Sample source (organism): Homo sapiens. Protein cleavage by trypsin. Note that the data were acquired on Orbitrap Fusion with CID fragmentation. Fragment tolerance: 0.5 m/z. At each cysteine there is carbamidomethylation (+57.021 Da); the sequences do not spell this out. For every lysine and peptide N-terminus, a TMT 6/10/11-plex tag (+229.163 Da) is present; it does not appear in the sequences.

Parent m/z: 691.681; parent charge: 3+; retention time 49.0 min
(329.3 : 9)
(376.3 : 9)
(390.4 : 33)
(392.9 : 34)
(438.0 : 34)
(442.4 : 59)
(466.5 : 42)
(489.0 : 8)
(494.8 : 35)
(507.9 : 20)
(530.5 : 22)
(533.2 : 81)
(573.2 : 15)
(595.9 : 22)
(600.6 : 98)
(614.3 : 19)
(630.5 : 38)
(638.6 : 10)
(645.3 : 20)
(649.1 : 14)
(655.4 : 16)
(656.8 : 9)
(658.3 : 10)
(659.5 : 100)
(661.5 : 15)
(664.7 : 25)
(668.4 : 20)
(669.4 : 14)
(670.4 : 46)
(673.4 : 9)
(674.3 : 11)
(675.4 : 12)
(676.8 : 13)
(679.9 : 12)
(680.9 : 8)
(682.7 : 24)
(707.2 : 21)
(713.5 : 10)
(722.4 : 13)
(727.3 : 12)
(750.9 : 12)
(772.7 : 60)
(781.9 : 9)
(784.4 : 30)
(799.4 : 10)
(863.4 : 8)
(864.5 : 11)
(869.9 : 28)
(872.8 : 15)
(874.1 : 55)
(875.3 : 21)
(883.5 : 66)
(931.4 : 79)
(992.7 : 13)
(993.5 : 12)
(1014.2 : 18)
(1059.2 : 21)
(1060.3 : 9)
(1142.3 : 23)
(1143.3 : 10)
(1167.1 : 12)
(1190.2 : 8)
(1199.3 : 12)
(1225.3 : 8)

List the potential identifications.
1. AGGAQLGVMQGPM(ox)GPM(ox)GPR, probability 0.99

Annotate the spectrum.
329.3 -> y3 | 438.0 -> y8²⁺ | 466.5 -> y9²⁺ | 507.9 -> b9²⁺ | 530.5 -> y10²⁺ | 573.2 -> y5 | 595.9 -> y11²⁺ | 600.6 -> b11²⁺ | 614.3 -> b5 | 630.5 -> y6 | 645.3 -> y12²⁺ | 649.1 -> b12²⁺ | 674.3 -> y13²⁺ | 713.5 -> b13-H2O²⁺ | 722.4 -> b13²⁺ | 727.3 -> b6 | 750.9 -> b14²⁺ | 784.4 -> b7 | 799.4 -> b15²⁺ | 872.8 -> b16²⁺ | 874.1 -> y8 | 875.3 -> y8+i | 883.5 -> b8 | 931.4 -> y9

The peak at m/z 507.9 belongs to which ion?
m/z 507.9 = b9²⁺; the first 9 residues (AGGAQLGVM), charge 2+.

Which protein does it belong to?
Collagen alpha-1(II) chain (COL2A1, P02458), residues 191 to 209.

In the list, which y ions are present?
y3, y5, y6, y8, y9, y10, y11, y12 and y13.

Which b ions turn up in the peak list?
b5, b6, b7, b8, b9, b11, b12, b13, b14, b15 and b16.